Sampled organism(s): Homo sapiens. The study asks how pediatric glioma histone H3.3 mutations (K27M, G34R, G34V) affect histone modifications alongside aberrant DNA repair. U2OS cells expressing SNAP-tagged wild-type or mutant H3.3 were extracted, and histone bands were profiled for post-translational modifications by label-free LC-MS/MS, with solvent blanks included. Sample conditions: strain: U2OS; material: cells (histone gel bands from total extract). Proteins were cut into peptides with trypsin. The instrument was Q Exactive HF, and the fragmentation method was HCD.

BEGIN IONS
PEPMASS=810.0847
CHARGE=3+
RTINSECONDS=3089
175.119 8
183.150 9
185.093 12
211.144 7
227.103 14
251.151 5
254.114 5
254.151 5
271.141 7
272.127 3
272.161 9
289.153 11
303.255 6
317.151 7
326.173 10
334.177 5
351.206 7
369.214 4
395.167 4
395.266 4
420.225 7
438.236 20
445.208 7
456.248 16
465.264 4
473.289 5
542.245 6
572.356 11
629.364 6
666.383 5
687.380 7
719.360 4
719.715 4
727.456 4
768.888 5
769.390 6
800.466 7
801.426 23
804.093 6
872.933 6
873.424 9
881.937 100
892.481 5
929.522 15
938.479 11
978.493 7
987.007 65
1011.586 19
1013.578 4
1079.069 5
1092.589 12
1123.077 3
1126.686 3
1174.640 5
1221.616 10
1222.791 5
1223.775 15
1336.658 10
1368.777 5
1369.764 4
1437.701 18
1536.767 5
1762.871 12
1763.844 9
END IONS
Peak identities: y1 +R (175.119) | y3 +K[Propionyl]N (473.289) | y4 +V (572.356) | y5 +D (687.380) | y6 +N (801.426) | y7 +K (929.522) | y7^2 (465.264) | y9 +EY (1221.616) | y11 +TD (1437.701) | y11^2 (719.360) | y12 +V (1536.767) | y12^2 (768.888) | y14 +PE (1762.871) | y14^2 (881.937) | y15^2 +L (938.479) | y16^2 +P (987.007) | y17^2 +K[Propionyl] (1079.069) | y17^3 (719.715) | b2 +SP (185.093) | b3 +S (272.127) | b4 +K[Propionyl] (456.248) | b6 +PL (666.383) | b8 +PE (892.481) | b10 +VT (1092.589) | b12 +DE (1336.658) | b17^2 (978.493) | y14-18^2 (872.933) | y14-17^2 (873.424) | b3-18 (254.114) | b4-18 (438.236) | parent-18^3 (804.093) | PL-28 internal (183.150) | PL internal (211.144) | PE internal (227.103) | SK[Propionyl]-18 internal (254.151) | SK[Propionyl] internal (272.161) | PEV internal (326.173) | PSK[Propionyl]-18 internal (351.206) | PSK[Propionyl] internal (369.214) | K[Propionyl]PL internal (395.266) | PEVTD internal (542.245) | y12^2 M+1 (769.390)
Call: SPSK[Propionyl]PLPEVTDEYKNDVK[Propionyl]NR - 90%
Modified residues: propionylation on K4 and propionylation on K18
Theoretical neutral mass: 2427.2282 Da
Error: +1.7 ppm
Explained intensity: 77%
Backbone bonds with an ion: 16 of 19
Protein: Lupus La protein (SSB, P05455)
Residues: 92-111
Measured neutral mass: 2427.232 Da
Residues the ladder does not order: S1-P2, P7-E8, K18-N19